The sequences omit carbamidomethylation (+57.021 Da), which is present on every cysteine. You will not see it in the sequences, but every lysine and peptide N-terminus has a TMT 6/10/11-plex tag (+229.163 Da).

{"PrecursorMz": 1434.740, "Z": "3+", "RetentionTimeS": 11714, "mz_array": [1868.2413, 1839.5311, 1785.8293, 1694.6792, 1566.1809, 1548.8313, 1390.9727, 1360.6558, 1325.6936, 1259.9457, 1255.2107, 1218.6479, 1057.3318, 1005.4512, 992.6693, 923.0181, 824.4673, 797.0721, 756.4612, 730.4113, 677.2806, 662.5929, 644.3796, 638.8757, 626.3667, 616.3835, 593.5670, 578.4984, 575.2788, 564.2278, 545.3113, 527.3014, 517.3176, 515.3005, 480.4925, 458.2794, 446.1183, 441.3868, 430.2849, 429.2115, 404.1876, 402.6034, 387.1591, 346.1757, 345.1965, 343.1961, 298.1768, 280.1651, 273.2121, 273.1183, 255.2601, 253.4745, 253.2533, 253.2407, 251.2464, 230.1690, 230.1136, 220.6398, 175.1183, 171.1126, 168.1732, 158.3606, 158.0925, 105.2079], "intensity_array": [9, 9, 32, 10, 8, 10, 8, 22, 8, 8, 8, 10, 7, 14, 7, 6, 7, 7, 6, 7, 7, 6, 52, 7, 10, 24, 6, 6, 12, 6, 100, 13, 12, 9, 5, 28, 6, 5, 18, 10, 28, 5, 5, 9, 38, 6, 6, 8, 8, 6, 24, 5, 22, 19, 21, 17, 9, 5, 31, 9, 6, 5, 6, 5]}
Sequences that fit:
- DLSVPTFTQLVYPVTINENRPVNDIIETVQASDNDR | 0.90
PTMs: only the fixed ones
Calculated mass: 4301.2018 Da
Share of listed intensity explained: 59%
Precursor neutral mass: 4301.198 Da
Stretches of unproven order: P5-Q9, L10-D24, I25-E27, T28-Q30, A31-D33, N34-D35
Peak identities: 158.0925: y1-NH3; 175.1183: y1; 230.1136: TQ internal; 230.1690: whole tag; 273.1183: y2-NH3; 280.1651: VPT-H2O internal; 298.1768: VPT internal; 343.1961: TQL internal; 345.1965: b1; 346.1757: PTF internal; 387.1591: y3-NH3; 404.1876: y3; 430.2849: a2; 458.2794: b2; 517.3176: a3; 527.3014: b3-H2O; 545.3113: b3; 575.2788: PTFTQ internal; 616.3835: a4; 626.3667: b4-H2O; 644.3796: b4; 677.2806: y6; 824.4673: b6-H2O; 1005.4512: y9; 1218.6479: b9; 1360.6558: y12

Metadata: Sample: Mytilus galloprovincialis. Conditions of this sample: material: oocytes; multiplexed conditions: seawater control, DMSO 1.5 M, ethylene glycol 1.5 M, each cryoprotectant with flash freezing or monitored slow freezing; fraction: 5. The proteins underwent trypsin digestion. Tandem mass spectra were obtained on LTQ Orbitrap Elite.